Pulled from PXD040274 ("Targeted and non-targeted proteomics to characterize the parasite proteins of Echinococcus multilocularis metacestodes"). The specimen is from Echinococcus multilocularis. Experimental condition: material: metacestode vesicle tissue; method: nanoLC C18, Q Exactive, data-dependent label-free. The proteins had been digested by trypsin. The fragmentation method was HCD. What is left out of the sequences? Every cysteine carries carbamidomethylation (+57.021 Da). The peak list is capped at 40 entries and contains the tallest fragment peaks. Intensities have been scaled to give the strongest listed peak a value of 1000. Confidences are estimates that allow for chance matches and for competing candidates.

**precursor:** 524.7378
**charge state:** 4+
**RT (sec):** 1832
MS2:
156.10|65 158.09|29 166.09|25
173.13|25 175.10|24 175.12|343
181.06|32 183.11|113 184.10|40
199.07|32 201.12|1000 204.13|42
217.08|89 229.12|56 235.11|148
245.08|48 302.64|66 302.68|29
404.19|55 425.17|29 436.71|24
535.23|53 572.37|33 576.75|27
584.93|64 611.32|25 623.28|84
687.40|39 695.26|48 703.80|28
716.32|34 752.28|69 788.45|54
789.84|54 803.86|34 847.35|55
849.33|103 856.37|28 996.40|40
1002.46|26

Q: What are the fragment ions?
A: y1 at 175.12 | y3 at 404.19 | y4 at 535.23 | y5 at 695.26 | y6 at 752.28 | y7 at 849.33 | y7++ at 425.17 | y8 at 996.40 | y9++ at 576.75 | y14+++ at 584.93 | y15+++ at 623.28 | b2 at 229.12 | y1-NH3 at 158.09 | y13-NH3++ at 803.86 | a2 at 201.12 | internal ES-H2O at 199.07 | internal ES at 217.08 | internal DE at 245.08

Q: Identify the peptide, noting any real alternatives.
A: DLDESLRDRFPGCMNDR, 0.99

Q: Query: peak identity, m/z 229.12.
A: The peak at m/z 229.12 is b2: the first 2 residues (DL), charge 1+.